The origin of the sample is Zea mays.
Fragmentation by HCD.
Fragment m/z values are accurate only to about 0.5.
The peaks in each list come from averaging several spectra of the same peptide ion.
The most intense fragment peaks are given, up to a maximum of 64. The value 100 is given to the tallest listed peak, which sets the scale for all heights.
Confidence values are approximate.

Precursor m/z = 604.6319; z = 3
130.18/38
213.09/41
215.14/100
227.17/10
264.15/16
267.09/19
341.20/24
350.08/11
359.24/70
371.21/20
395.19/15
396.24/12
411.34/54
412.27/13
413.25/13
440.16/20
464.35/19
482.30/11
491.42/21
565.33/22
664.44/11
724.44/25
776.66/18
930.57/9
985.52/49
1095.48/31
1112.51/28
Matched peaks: y3 at 359.24 | y6 at 724.44 | y7 2+ at 411.34 | y9 at 1112.51 | b3 at 371.21 | y1-NH3 at 130.18 | y3-H2O at 341.20 | b4-H2O at 482.30 | a2 at 215.14
Best candidate: ELQETVQYPVEHPDK
Estimated confidence: probable
Other candidates: none
Modifications: none
Elemental formula: C80H122N20O28
Monoisotopic mass: 1810.8737 Da
Matched intensity: 51%
Backbone bonds with an ion: 5 of 14
Stretches of unproven order: E1-Q3, E4-V6, Q7-Y8, V10-H12, P13-K15